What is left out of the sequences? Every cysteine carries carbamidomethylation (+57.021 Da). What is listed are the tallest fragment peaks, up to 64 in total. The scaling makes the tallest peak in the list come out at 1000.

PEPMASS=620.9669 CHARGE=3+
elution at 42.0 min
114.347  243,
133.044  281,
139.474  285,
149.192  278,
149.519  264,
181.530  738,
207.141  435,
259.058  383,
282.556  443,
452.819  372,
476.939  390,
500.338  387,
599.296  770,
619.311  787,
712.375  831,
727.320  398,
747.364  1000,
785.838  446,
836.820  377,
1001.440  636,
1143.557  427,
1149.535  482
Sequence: AGRDQAICELQEEVSR 0.90
PTMs: only the fixed ones | Mass error: -0.4 ppm | Share of listed intensity explained: 45% | Bond coverage: 5 of 15 | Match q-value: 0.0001 | Organism: Homo sapiens | Precursor neutral mass: 1859.879 Da | Residues whose order the peaks leave open: A1-A6, C8-E9, E12-R16
Annotated peaks: C(cam) immonium 133.04, b6 599.30, y5 619.31, b7 712.38, y6 747.36, b9 1001.44, y9 1149.54

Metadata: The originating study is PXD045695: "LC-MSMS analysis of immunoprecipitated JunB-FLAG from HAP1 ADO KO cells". The sample originates from Homo sapiens. Recorded for this sample: strain: HAP1; material: cells; genotype: ADO knockout, transfected with JUNB-FLAG plasmid; health: chronic myelogenous leukemia derived cell line; treatment: non-targeting control siRNA; dose: 25 nM siRNA; medium: IMDM; extract: JUNB-FLAG immunoprecipitation (Flag-Trap), Arg-C digest. The instrument was Orbitrap Eclipse, and the fragmentation method was HCD.